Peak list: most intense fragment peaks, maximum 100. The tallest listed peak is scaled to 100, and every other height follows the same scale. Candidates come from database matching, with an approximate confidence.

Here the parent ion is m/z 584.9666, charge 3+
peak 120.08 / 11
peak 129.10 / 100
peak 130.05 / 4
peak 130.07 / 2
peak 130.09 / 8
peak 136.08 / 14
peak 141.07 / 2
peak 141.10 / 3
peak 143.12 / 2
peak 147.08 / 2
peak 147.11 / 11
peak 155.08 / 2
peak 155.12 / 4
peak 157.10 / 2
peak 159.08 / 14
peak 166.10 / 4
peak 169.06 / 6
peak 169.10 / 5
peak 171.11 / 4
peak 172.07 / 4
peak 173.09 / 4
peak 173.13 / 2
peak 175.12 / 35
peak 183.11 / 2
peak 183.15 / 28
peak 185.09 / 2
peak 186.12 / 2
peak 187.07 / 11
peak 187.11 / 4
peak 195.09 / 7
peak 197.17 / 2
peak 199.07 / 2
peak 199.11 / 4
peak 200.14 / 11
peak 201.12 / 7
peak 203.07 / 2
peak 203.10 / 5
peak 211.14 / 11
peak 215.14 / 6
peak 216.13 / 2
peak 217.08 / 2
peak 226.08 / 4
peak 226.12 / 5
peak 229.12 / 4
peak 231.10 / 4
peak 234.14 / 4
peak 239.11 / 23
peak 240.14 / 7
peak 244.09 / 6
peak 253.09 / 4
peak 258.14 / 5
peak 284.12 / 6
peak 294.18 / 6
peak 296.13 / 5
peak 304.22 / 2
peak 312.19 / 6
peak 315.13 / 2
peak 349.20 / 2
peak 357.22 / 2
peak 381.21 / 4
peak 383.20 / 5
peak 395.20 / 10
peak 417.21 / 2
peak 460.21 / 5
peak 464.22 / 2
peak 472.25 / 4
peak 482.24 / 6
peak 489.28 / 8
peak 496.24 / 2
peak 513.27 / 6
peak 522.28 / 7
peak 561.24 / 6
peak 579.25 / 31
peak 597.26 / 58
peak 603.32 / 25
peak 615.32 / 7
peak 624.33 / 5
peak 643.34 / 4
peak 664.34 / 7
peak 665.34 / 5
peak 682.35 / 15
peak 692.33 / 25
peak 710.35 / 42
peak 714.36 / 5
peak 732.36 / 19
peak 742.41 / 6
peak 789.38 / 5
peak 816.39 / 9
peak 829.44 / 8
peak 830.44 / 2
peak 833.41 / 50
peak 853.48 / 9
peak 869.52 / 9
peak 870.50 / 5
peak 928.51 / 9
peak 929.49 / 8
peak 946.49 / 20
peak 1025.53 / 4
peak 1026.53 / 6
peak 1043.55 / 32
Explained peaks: 129.10 = internal GV-CO, 141.07 = internal TG-H2O, 157.10 = internal GV, 159.08 = internal TG, 169.10 = internal VS-H2O, 172.07 = internal NG, 175.12 = y1, 183.15 = internal IP-CO, 187.11 = internal VS, 201.12 = internal DI-CO, 203.07 = internal SD, 203.10 = internal TE-CO, 211.14 = internal IP, 215.14 = internal LT, 226.08 = internal EN-H2O, 229.12 = internal DI, 231.10 = internal TE, 239.11 = b2, 244.09 = internal EN, 258.14 = internal EK, 294.18 = internal PLT-H2O, 296.13 = b3, 312.19 = internal PLT, 395.20 = b4, 417.21 = y7++, 464.22 = b5-H2O, 472.25 = y4-NH3, 482.24 = b5, 489.28 = y4, 513.27 = y9-H2O++, 522.28 = y9++, 579.25 = b6-H2O, 597.26 = b6, 603.32 = y5, 682.35 = a7, 692.33 = b7-H2O, 710.35 = b7, 732.36 = y6, 789.38 = b8-H2O, 816.39 = y7-NH3, 833.41 = y7, 946.49 = y8, 1025.53 = y9-H2O, 1026.53 = y9-NH3, 1043.55 = y9
Ranked matches:
1. HTGVSDIPLTENGEKR [0.99]
Mods: none
Formula: C73H121N23O27
Calculated mass: 1751.8802 Da
Share of listed intensity explained: 71%
From protein: Phosphoglycerate mutase family protein (AA0117_g7456, A0A177DZN7)
Measured neutral mass: 1751.878 Da
Residues whose order the peaks leave open: H1-T2, G13-K15
Looks chimeric with: DAQDLKDFSK/2 at m/z 583.79, with 147.11 = y1, 187.07 = b2, 234.14 = y2, 315.13 = b3, 381.21 = y3, 496.24 = y4, 624.33 = y5

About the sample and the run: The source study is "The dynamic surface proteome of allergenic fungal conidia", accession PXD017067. Sample conditions: organism: Alternaria alternata; material: resting conidia. The protease used was trypsin. Note that the instrument was Q Exactive.